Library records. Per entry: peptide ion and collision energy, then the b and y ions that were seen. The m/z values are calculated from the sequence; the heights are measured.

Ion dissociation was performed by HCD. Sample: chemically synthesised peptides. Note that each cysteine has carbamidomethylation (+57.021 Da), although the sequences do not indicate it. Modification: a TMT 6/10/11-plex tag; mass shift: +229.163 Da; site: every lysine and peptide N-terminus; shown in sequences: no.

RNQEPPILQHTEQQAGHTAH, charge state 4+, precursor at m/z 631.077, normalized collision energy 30
156.077 100 y1
227.114 22 y2
250.661 1 b2^2
314.690 2 b3^2
328.162 14 y3
379.211 44 b4^2
427.738 9 b5^2
465.220 5 y4
476.264 5 b6^2
481.607 24 b10^3
515.290 36 b11^3
522.242 15 y5
532.806 27 b7^2
540.247 11 y10^2
558.304 25 b12^3
588.964 5 y16^3
589.348 31 b8^2
593.279 21 y6
600.990 24 b13^3
608.776 10 y11^2
631.978 5 y17^3
643.676 20 b14^3
653.377 88 b9^2
667.355 9 b15^3
686.362 13 b16^3
721.338 8 y7
721.907 15 b10^2
732.049 23 b17^3
757.415 11 b4
765.731 28 b18^3
772.431 5 b11^2
789.410 29 b19^3
834.416 4 y15^2
836.952 9 b12^2
849.396 12 y8
882.942 21 y16^2
900.981 7 b13^2
965.011 3 b14^2
978.439 23 y9
1000.529 6 b15^2
1029.040 17 b16^2
1079.486 19 y10
1177.689 4 b8
1216.545 4 y11
1305.748 4 b9

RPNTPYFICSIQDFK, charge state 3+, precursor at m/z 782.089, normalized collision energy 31
262.176 3 y2^2
349.711 3 b4^2
376.276 38 y1
383.718 8 y4^2
386.271 9 b1
440.260 2 y5^2
479.769 18 b6^2
523.344 70 y2
553.303 71 b7^2
563.792 7 y7^2
609.845 58 b8^2
638.371 64 y3
689.861 64 b9^2
733.377 89 b10^2
766.430 100 y4
789.919 51 b11^2
853.948 39 b12^2
879.514 24 y5
911.461 64 b13^2
958.531 8 b6
966.546 32 y6
984.996 4 b14^2
1105.599 17 b7
1126.576 39 y7
1218.683 13 b8
1239.661 9 y8
1378.714 3 b9
1465.746 8 b10

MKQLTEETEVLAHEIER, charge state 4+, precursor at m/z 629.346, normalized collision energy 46
175.119 63 y1
304.162 9 y2
342.177 23 y5^2
359.738 15 b2^2
361.211 7 b1
377.696 7 y6^2
417.246 40 y3
423.767 49 b3^2
480.309 51 b4^2
530.833 45 b5^2
546.288 49 y4
595.354 84 b6^2
659.876 100 b7^2
683.347 42 y5
710.400 45 b8^2
718.469 4 b2
754.384 48 y6
774.921 44 b9^2
824.455 5 b10^2
846.527 8 b3
867.468 28 y7
959.611 5 b4
966.537 12 y8
1196.627 4 y10